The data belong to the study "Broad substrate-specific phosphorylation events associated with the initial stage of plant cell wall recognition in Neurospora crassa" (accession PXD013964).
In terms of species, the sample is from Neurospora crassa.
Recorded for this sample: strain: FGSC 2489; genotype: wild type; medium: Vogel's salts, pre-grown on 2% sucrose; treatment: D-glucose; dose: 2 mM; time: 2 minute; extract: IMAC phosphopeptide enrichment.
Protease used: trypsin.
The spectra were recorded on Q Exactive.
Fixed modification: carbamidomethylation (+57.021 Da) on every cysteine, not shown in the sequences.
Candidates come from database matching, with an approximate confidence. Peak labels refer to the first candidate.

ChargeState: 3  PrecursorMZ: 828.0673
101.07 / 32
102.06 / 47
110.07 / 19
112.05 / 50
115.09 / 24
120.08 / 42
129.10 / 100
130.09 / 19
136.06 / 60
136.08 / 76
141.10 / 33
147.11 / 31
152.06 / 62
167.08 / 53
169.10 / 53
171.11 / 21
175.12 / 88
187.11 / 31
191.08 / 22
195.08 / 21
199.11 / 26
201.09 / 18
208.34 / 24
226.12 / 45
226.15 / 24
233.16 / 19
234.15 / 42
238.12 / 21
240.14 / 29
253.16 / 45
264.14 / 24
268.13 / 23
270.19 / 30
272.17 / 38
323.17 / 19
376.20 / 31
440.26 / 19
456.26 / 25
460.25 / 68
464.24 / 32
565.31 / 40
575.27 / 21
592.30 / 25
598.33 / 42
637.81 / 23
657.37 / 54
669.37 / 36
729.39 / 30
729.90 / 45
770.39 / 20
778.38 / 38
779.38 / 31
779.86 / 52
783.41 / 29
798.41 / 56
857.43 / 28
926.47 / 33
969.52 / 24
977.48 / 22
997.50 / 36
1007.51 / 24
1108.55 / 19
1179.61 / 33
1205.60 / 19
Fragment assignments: y1-18 (129.10) | b8 (798.41) | imm E (102.06) | b2-17^2 (120.08) | y2 (234.15) | b6 (598.33) | b10 (997.50) | b7 (669.37) | b9 (926.47) | b12-98 (1179.61) | imm Q (101.07) | y4 (464.24) | y1 (147.11) | y5 (592.30) | a10 (969.52) | y9 (1007.51) | y12-98^2 (637.81) | y5-17 (575.27) | y1-17 (130.09) | y10 (1108.55) | y11 (1205.60)
First choice: RVVGGEAEQALS(+79.97)PTSSQIQTESK
Posterior probability: 99%
Molecular formula: C99H169N30O42P; Error: +2.1 ppm; Bonds covered: 12 of 22; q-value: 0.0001; Protein: Uncharacterized protein (NCU01805, Q1K543); Residues: 421-443; Species: Neurospora crassa; Order not shown by the fragments: R1-E6, L11-S12, S15-I18, T20-E21